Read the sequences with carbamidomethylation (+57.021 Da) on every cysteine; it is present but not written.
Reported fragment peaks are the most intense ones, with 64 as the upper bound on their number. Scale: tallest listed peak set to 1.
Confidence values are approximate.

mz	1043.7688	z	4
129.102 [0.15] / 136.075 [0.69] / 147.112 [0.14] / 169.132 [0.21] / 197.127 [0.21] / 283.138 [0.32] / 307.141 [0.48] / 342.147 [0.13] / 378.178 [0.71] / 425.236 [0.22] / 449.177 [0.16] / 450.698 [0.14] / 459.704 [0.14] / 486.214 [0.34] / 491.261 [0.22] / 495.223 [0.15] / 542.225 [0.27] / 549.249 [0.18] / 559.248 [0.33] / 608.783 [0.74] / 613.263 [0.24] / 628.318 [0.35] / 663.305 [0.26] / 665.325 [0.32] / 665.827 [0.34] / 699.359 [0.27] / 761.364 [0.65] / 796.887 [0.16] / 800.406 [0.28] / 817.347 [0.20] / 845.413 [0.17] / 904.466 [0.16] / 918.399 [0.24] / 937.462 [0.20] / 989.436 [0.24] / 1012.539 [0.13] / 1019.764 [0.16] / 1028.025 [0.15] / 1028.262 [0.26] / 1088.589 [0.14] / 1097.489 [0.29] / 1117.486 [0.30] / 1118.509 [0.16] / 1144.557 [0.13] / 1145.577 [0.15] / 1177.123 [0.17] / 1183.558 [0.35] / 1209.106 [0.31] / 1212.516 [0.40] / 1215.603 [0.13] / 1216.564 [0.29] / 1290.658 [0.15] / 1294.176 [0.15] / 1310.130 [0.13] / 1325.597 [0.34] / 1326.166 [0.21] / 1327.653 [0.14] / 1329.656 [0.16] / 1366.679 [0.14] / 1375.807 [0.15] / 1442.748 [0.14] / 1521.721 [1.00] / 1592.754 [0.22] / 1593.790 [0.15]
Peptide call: PPM(ox)EAAGFTAQVIILNHPGQISAGYAPVLDCHTAHIACK (high)
Modifications: oxidation on M3
Elemental formula: C184H287N51O54S3
Calculated mass: 4171.0442 Da
Protein's organism: Homo sapiens
Fragment matches: 129.10 y(1)-H2O; 136.08 imm(Y); 147.11 y(1); 169.13 internal PV-CO; 197.13 internal PV; 283.14 internal PGQ; 307.14 y(2); 342.15 b(3); 378.18 y(3); 425.24 internal PVLD; 491.26 y(4); 542.23 b(5); 549.25 y(9)^2+; 613.26 b(6); 628.32 y(5); 663.31 y(11)^2+; 699.36 y(6); 761.36 y(13)^2+; 796.89 y(14)^2+; 800.41 y(7); 817.35 b(8); 918.40 b(9); 937.46 y(8); 989.44 b(10); 1097.49 y(9); 1117.49 b(11); 1183.56 y(22)^2+; 1209.11 b(24)^2+; 1212.52 y(10); 1216.56 b(12); 1290.66 b(25)^2+; 1325.60 y(11); 1326.17 b(26)^2+; 1329.66 b(13); 1442.75 b(14); 1521.72 y(13); 1592.75 y(14)

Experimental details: Source species: Homo sapiens. Sample conditions: clinical group: histologically normal; time: fetal; material: heart; extract: basic reversed-phase peptide fractionation; method: basic reversed-phase fractionation, LTQ Orbitrap Elite; fraction: 18. Fragmentation: HCD.